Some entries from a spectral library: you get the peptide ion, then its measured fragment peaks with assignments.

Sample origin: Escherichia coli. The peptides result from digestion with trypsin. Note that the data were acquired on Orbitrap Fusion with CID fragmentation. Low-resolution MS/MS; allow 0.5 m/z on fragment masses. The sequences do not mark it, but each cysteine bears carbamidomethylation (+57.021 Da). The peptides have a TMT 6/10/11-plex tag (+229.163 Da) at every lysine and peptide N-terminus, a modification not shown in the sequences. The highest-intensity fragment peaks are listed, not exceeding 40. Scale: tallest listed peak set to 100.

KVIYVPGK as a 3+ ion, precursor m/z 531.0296
[230.20,6],
[265.74,7] (y3^2+),
[280.16,2],
[294.32,4] (b1^2+),
[329.86,4],
[343.71,10] (b2^2+),
[359.20,3] (y1-17),
[372.21,6],
[376.22,25] (y1),
[377.24,3] (y1 isotope),
[386.47,6],
[400.35,34] (b3^2+),
[433.22,9] (y2),
[436.83,2],
[467.71,7],
[468.28,3],
[481.13,4],
[481.93,100] (b4^2+),
[483.75,2],
[493.35,4],
[512.20,3] (y3-18),
[517.47,17],
[519.02,2],
[524.98,5],
[589.40,2],
[599.40,4] (b7-18^2+),
[629.38,7] (y4),
[681.58,3],
[702.52,3],
[717.06,38],
[718.37,2],
[792.46,11] (y5),
[793.45,2] (y5 isotope),
[799.57,2] (b3),
[902.57,8],
[903.51,4],
[905.50,2] (y6),
[962.58,3] (b4),
[1061.67,5] (b5),
[1062.60,2] (b5 isotope)
Certainty: 99%

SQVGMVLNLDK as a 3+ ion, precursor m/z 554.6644
[351.94,4],
[359.71,6] (y4^2+),
[376.20,24] (y1),
[377.27,6] (y1 isotope),
[407.64,5],
[416.27,42] (y5^2+ or b6^2+),
[457.26,4],
[472.87,47] (b7^2+),
[489.32,5],
[490.67,4],
[491.29,60] (y2),
[501.63,9],
[502.19,8],
[505.42,4],
[506.47,9],
[529.95,16] (b8^2+),
[543.19,12],
[545.70,5],
[548.91,10] (p-18^3+),
[586.48,100] (b9^2+),
[587.60,4],
[588.17,7],
[597.63,6],
[604.40,13] (y3),
[635.43,6],
[643.74,17] (b10^2+),
[659.26,6],
[660.18,8],
[701.37,8] (y4-17),
[718.41,16] (y4),
[719.36,4] (y4 isotope),
[732.34,13] (b5),
[752.42,23],
[765.44,4],
[814.40,5],
[831.48,21] (y5 or b6),
[832.43,8],
[944.50,6] (b7),
[949.59,11],
[950.52,7]
Certainty: 99%